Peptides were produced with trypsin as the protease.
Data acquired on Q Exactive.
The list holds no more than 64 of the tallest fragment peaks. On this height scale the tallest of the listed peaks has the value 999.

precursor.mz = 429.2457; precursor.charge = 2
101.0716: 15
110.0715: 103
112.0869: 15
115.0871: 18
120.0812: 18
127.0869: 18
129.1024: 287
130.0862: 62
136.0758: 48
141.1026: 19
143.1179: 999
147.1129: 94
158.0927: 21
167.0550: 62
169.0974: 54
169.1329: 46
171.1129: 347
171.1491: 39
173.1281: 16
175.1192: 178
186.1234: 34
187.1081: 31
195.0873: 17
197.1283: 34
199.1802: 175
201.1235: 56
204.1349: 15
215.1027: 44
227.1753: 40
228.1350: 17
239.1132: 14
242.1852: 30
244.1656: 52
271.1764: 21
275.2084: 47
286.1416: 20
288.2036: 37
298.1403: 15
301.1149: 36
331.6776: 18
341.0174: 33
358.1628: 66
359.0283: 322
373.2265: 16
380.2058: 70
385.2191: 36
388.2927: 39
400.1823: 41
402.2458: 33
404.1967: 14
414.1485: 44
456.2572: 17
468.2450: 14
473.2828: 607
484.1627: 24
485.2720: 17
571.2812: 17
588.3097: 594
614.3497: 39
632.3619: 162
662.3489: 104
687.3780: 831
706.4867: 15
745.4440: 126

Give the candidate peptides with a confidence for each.
AVVDANLR - 99%

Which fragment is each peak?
{"175.1192": "y1", "288.2036": "y2", "402.2458": "y3", "473.2828": "y4", "588.3097": "y5", "687.3780": "y6", "171.1129": "b2", "158.0927": "y1-NH3", "271.1764": "y2-NH3", "385.2191": "y3-NH3", "456.2572": "y4-NH3", "571.2812": "y5-NH3", "286.1416": "y5-NH3^2", "143.1179": "a2", "242.1852": "a3", "187.1081": "int VD-CO", "215.1027": "int VD", "228.1350": "int NL", "301.1149": "int DAN", "400.1823": "int VDAN", "112.0869": "immonium R-NH3"}

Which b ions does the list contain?
b2.

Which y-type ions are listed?
y1, y2, y3, y4, y5 and y6.

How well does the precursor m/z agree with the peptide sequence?
The calculated m/z comes out at 429.2456, for an error of +0.2 ppm.